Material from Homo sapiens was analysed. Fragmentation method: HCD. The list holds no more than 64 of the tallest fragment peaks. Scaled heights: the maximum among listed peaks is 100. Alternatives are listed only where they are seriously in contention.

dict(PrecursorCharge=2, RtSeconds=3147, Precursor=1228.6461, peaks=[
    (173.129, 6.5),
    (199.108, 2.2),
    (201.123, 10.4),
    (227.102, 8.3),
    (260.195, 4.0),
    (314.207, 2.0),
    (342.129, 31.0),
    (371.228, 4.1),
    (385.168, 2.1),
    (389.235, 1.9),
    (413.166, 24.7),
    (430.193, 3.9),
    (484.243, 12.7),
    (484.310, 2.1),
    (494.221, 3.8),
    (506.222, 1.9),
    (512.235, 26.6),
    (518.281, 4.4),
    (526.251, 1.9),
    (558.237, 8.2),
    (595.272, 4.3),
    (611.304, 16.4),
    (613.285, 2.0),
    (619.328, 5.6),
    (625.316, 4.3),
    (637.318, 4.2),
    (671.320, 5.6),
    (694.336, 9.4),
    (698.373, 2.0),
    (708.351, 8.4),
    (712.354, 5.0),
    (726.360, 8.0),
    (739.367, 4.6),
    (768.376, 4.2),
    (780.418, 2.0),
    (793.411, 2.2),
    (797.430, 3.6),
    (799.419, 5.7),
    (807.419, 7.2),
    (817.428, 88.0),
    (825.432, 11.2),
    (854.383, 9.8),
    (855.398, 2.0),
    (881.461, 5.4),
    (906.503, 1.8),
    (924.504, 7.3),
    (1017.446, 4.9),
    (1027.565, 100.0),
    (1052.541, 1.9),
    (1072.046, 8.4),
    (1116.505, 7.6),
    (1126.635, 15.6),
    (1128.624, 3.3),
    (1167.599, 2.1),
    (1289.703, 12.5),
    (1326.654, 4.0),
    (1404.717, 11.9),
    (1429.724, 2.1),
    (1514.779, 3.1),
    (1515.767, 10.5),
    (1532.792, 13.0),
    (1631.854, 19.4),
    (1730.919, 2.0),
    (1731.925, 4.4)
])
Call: SLLPEDAVVQDYVPIPTTEELK
Match confidence: very strong, 99%
Precursor mass error: +1.7 ppm | Cleavages seen: 14 of 21 | Protein: Protein XRP2 (RP2, O75695) | Protein's organism: Homo sapiens | Measured neutral mass: 2455.278 Da | Residues whose order the peaks leave open: S1-L2, P4-A7, P14-I15, P16-T17, L21-K22
Ion assignments:
a2: 173.13
int PT: 199.11
b2: 201.12
int PE: 227.10
y2: 260.20
b3: 314.21
int PED: 342.13
y3-H2O: 371.23
y3: 389.24
int PEDA: 413.17
int VQDY: 506.22
int PEDAV: 512.24
y4: 518.28
int PTTEE: 558.24
int PEDAVV: 611.30
y5: 619.33
b6-H2O: 637.32
int PTTEEL: 671.32
a7: 698.37
b7-H2O: 708.35
b7: 726.36
y7-H2O: 799.42
b8-H2O: 807.42
y7: 817.43
b8: 825.43
b9-H2O: 906.50
b9: 924.50
y9: 1027.57
y19^2+: 1072.05
y10: 1126.64
b11: 1167.60
y11: 1289.70
y12: 1404.72
b13: 1429.72
y13-H2O: 1514.78
y13-NH3: 1515.77
y13: 1532.79
y14: 1631.85
y15: 1730.92